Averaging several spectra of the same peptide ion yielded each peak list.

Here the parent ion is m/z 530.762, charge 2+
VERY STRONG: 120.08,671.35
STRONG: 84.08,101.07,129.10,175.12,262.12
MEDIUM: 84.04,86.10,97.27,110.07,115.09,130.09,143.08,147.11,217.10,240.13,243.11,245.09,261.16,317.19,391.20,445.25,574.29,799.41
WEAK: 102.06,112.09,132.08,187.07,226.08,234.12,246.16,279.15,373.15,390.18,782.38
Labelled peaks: 120.08 = imm F | 671.35 = y6 | 101.07 = imm Q | 175.12 = y1 | 262.12 = b2 | 84.04 = imm E-H2O | 143.08 = internal AA | 245.09 = b2-NH3 | 391.20 = y7-H2O²⁺ | 115.09 = internal AA-CO | 445.25 = y4 | 799.41 = y7 | 317.19 = y3 | 574.29 = y5 | 243.11 = internal NQ | 112.09 = imm R-NH3 | 390.18 = b3 | 102.06 = imm E | 782.38 = y7-NH3 | 246.16 = y2 | 234.12 = a2 | 373.15 = b3-NH3
Candidates, best first:
* FNQPEQAAR, 0.99
PTMs: none; Organism: Escherichia coli; Residues the ladder does not order: F1-N2

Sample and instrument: Species: Escherichia coli. Ions fragmented via HCD.